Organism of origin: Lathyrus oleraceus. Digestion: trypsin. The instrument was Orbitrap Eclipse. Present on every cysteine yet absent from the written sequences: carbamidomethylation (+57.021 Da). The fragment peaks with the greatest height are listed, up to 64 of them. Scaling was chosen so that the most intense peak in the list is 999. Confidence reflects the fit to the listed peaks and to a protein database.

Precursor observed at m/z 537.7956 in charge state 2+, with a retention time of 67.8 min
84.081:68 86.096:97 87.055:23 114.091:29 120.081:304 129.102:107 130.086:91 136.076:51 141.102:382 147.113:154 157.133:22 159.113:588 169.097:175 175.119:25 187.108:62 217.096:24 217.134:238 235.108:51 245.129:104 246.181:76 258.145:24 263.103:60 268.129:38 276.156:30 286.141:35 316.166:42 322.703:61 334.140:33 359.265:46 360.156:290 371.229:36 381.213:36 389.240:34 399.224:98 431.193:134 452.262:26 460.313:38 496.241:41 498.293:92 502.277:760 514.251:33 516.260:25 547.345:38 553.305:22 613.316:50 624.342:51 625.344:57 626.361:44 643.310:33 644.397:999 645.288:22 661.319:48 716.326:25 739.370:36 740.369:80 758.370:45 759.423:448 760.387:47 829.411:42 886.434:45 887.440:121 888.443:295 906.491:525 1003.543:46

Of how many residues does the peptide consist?
10 amino acid residues.

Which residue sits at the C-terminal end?
Residue: lysine (K).

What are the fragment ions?
y(6): 644.40
y(9) 2+: 502.28
y(8): 906.49
y(7): 759.42
a(2): 141.10
F immonium: 120.08
internal-PFD: 360.16
internal-PF-CO: 217.13
b(2): 169.10
y(1): 147.11
b(4): 431.19
y(1)-H2O: 129.10
internal-PF: 245.13
internal-PSTL: 399.22
L/I immonium: 86.10
internal-PSTLV: 498.29
y(1)-NH3: 130.09
y(2): 246.18
K-NH3 immonium: 84.08
y(6) 2+: 322.70
internal-FD: 263.10
internal-FD-CO: 235.11
y(9): 1003.54
y(3): 359.27
b(3): 316.17
b(8): 829.41
y(5): 547.35
internal-PST-H2O: 268.13
y(4): 460.31
internal-PST: 286.14
b(7): 716.33
internal-PFDPST: 645.29

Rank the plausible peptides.
APFDPSTLVK (near certain, 99%)